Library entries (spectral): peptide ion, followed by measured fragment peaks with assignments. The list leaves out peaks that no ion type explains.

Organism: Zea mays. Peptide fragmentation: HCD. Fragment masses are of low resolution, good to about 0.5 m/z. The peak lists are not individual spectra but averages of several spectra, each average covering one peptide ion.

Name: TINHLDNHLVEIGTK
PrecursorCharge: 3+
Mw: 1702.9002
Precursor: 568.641
MZ: [147.18,187.22,215.22,305.32,418.33,459.47,464.53,473.45,530.05,547.38,579.42,620.02,644.07,646.48,688.57,694.46,745.60,759.61,808.50,1125.65]
intensity: [18.2,100.0,16.5,24.3,31.5,47.5,12.3,35.4,18.3,23.0,19.3,16.4,17.1,60.1,21.2,15.3,38.1,39.9,23.8,12.2]
ann: ["y1","a2","b2","y3","y4","y12³⁺","b8-H2O²⁺","b8²⁺","b9²⁺","y5","b5 or b10²⁺","y11²⁺","b11²⁺","y6","y12²⁺","b6","y13²⁺","y7","b7","y10"]
Estimated probability: 99%

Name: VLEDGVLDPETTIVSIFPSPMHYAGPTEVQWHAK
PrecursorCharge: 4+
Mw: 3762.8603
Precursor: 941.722
MZ: [541.39,613.45,726.50,762.67,768.56,841.55,842.54,876.79,968.81,1042.37,1095.65,1098.86,1142.39,1152.67,1153.67,1191.95,1223.71,1224.70,1251.69,1252.68,1269.72,1386.80,1387.79]
intensity: [11.7,22.1,14.6,13.0,9.1,35.3,13.5,36.5,100.0,83.5,11.0,18.8,59.2,24.2,14.2,49.9,22.4,14.1,15.6,11.2,10.9,16.3,10.9]
ann: ["y4","b6","b7","y13²⁺","y6","b8","b8 M+1","y15²⁺","y17²⁺","y18²⁺","y9","y19²⁺","y20²⁺","y10","y10 M+1","y21²⁺","y11","y11 M+1","b12-H2O","b12-H2O M+1","b12","y12","y12 M+1"]
Estimated probability: 99%

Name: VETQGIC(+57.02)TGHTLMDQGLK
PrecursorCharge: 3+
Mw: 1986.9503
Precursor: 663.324
MZ: [229.17,560.38,681.10,691.48,766.11,804.55,805.51,830.17,880.70,905.54,945.17,1042.59,1099.63,1100.60,1200.68,1360.72,1530.83,1531.80]
intensity: [54.0,15.4,53.6,23.0,100.0,19.4,10.4,9.7,62.3,34.4,12.0,12.7,21.2,9.8,18.6,22.1,8.1,5.6]
ann: ["b2","y5","y12²⁺","y6","y14²⁺","y7","y7 M+1","y15²⁺","y16²⁺","y8","y17²⁺","y9","y10","y10 M+1","y11","y12","y14","y14 M+1"]
Estimated probability: 99%